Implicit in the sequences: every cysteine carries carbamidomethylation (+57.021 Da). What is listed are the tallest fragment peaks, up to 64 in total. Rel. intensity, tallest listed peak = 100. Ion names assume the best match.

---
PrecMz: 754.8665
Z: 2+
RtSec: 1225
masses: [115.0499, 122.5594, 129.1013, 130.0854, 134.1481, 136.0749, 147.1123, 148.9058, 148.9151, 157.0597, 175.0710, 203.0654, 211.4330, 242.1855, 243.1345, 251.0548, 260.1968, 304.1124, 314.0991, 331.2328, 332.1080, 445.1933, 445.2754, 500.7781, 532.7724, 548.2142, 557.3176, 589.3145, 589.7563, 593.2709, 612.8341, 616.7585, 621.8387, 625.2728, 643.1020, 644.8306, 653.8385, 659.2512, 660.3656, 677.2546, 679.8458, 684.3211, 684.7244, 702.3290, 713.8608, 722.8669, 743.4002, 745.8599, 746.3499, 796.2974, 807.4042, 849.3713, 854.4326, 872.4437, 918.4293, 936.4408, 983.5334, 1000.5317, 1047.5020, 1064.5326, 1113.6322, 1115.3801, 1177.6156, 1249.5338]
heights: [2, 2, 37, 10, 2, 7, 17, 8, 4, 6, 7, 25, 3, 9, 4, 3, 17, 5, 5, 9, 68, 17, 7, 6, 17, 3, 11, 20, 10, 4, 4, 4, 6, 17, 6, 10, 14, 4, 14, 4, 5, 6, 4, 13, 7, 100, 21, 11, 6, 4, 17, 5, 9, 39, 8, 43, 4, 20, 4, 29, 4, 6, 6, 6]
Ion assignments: 129.1013 y1-H2O, 130.0854 y1-NH3, 147.1123 y1, 175.0710 a2, 203.0654 b2, 242.1855 y2-H2O, 243.1345 internal EL, 260.1968 y2, 304.1124 a3, 314.0991 b3-H2O, 331.2328 y3, 332.1080 b3, 445.1933 b4, 445.2754 y4, 532.7724 y9^2+, 557.3176 y10-CH4SO^2+, 589.3145 y10^2+, 589.7563 b10^2+, 616.7585 b11-NH3^2+, 621.8387 y11-CH4SO^2+, 625.2728 b11^2+, 644.8306 y11-H2O^2+, 653.8385 y11^2+, 660.3656 y6, 684.3211 b6-H2O, 702.3290 b6, 722.8669 prec-CH4SO^2+, 743.4002 y7-CH4SO, 745.8599 prec-H2O^2+, 746.3499 prec-NH3^2+, 807.4042 y7, 849.3713 b7, 872.4437 y8-CH4SO, 918.4293 y8-H2O, 936.4408 y8, 1047.5020 y9-NH3, 1064.5326 y9, 1177.6156 y10, 1249.5338 b11
Sequences that fit:
1. SDELKEM(+15.99)SQNALK (confidence 99%)
Modified residues: oxidation on M7 | Molecular formula: C61H105N17O25S | Precursor mass error: -0.2 ppm | Bonds covered: 10 of 12 | Organism: Pisum sativum | Neutral mass: 1507.718 Da | Stretches of unproven order: S1-D2, S8-Q9

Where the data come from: Sample: Lathyrus oleraceus. Pea chloroplasts were lysed, and membranes were separated on discontinuous then continuous sucrose gradients. Fractions were TCA-precipitated, gel-loaded and digested in-gel with trypsin. Peptides were run by nano-LC-MS/MS on a CSH C18 column with an Orbitrap Eclipse and searched with Mascot. Sample conditions: material: chloroplast membrane fraction; extract: sucrose gradient membrane fraction, in-gel tryptic digest. Proteins were proteolysed with trypsin. MS instrument: Orbitrap Eclipse.